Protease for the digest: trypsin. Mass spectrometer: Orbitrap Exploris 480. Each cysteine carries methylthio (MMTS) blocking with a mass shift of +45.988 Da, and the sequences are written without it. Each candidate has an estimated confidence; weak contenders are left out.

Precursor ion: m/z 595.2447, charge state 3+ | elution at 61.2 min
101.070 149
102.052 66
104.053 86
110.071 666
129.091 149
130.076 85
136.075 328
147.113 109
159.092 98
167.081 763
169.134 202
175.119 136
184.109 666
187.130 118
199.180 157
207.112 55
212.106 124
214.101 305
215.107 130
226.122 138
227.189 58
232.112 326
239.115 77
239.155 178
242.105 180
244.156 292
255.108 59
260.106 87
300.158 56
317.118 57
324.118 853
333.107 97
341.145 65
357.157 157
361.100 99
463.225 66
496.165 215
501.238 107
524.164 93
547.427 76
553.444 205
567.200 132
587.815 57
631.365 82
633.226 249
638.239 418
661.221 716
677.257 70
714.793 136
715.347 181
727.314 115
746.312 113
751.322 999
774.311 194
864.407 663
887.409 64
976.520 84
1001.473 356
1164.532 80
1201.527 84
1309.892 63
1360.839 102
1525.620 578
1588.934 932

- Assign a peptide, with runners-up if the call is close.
  QMPGGCYHILAQDCR
Reliability: 99%
Runners-up: -

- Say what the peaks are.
  175.119: y1, 324.118: y2, 567.200: y4, 638.239: y5, 751.322: y6, 864.407: y7, 1001.473: y8, 501.238: y8 2+, 1164.532: y9, 260.106: b2, 357.157: b3, 677.257: y11-NH3 2+, 101.070: a1, 232.112: a2, 361.100: int. PGGC, 524.164: int. PGGCY, 661.221: int. PGGCYH, 104.053: immonium M, 110.071: immonium H, 136.075: immonium Y

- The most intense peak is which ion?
  You are looking at y6 at m/z 751.322, which corresponds to the last 6 residues (LAQDCR), charge 1+.

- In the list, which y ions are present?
  y1, y2, y4, y5, y6, y7, y8 and y9.

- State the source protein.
  Vitellogenin (EOD39_13742, A0A662YPA3, Acipenser ruthenus), residues 1279 to 1293; the same sequence is also encoded elsewhere (other genes: 2).